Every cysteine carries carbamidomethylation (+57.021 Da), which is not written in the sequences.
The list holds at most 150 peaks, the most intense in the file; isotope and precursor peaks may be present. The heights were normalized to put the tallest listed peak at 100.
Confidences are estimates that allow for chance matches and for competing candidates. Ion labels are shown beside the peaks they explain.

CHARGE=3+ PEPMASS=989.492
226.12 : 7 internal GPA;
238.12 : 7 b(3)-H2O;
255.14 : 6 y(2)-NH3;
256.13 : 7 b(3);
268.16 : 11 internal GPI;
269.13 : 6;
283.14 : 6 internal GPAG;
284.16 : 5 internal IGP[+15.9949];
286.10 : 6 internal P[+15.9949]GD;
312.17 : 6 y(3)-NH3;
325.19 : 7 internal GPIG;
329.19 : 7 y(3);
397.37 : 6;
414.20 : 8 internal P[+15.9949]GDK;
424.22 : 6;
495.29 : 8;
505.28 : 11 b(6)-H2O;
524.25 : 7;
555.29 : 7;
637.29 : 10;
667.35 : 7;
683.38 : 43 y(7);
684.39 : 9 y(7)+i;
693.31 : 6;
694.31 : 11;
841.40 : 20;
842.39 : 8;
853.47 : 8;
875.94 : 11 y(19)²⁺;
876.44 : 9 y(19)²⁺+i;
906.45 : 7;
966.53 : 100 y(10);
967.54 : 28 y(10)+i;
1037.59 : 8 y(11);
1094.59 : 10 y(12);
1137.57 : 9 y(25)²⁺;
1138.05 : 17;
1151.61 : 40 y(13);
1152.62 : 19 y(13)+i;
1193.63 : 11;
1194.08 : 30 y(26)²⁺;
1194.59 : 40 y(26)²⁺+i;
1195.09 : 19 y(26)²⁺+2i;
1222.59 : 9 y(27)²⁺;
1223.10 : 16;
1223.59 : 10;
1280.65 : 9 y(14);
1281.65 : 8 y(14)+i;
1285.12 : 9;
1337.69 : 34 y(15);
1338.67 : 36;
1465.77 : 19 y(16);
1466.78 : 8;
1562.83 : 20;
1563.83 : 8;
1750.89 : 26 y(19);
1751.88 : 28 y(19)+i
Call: GPTGPIGP[+15.9949]P[+15.9949]GPAGQP[+15.9949]GDKGEGGAP[+15.9949]GLP[+15.9949]GIAGPR
Confidence in the match: 25%
Lower-ranked matches: GPTGPIGPP[+15.9949]GP[+15.9949]AGQP[+15.9949]GDKGEGGAP[+15.9949]GLP[+15.9949]GIAGPR - 10%; none of these - 65%
Neutral mass: 2965.454 Da

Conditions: Biological source: Homo sapiens. Experimental condition: material: skin, inner arm (sun-protected); extract: insoluble ECM fraction (CNBr digest). Digestion of the proteins employed trypsin. Instrument used: LTQ Orbitrap Velos.